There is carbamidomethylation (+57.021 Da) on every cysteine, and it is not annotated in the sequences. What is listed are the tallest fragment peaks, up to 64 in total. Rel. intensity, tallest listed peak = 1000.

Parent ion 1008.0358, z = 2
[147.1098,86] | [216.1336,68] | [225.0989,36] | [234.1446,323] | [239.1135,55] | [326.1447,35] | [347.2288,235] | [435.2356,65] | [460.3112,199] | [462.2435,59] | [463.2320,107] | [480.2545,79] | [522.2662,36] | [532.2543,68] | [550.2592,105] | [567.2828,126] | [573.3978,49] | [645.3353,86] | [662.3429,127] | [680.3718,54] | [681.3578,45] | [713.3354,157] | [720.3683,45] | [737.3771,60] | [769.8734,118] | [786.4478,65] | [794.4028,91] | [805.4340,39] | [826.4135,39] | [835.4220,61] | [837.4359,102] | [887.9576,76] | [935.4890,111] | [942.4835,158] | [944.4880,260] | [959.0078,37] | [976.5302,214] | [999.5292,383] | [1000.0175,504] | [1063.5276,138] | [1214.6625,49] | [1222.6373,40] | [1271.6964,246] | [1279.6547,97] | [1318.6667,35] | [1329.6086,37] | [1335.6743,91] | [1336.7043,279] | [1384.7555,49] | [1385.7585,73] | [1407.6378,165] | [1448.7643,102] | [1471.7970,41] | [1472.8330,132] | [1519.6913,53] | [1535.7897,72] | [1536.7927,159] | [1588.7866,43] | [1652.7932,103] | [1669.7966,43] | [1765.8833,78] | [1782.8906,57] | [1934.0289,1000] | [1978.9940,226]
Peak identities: 234.14 -> y2 +SK, 347.23 -> y3 +I, 460.31 -> y4 +L, 573.40 -> y5 +L, 1335.67 -> y15, 1448.76 -> y16 +L, 1535.79 -> y17 +S, 480.25 -> b4, 567.28 -> b5 +S, 680.37 -> b6 +L, 794.40 -> b8 +GG, 216.13 -> y2-H2O, 1214.66 -> y14-CH4SO, 1271.70 -> y15-CH4SO, 1318.67 -> y15-NH3, 1471.80 -> y17-CH4SO, 935.49 -> y20-NH3 2+, 462.24 -> b4-H2O, 463.23 -> b4-NH3, 550.26 -> b5-NH3, 720.37 -> b7-NH3, 1063.53 -> b12-NH3, 532.25 -> b12-NH3 2+, 713.34 -> b16-NH3 2+, 769.87 -> b17-NH3 2+, 826.41 -> b18-NH3 2+, 999.53 -> p-NH3 2+, 326.14 -> int(THS)
Top candidate: QITHSLGGGTGAGM(+15.99)GTLLISK - 90%
Calculated mass: 2014.0517 Da
Bond coverage: 8 of 20
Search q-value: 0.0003
Precursor neutral mass: 2014.057 Da
Peptide ends: one end was not made by the enzyme
Residues whose order the peaks leave open: Q1-H4, G9-T16, S20-K21

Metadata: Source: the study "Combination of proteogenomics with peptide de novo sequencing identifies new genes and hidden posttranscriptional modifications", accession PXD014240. Sampled organism(s): Sordaria macrospora. Conditions of this sample: strain: R19027 (wild type); genotype: wild type; genome: PRJNA391581; material: mycelium; time: 7 days; medium: BMM liquid medium; method: trypsin digestion, pH 8. Digested with trypsin.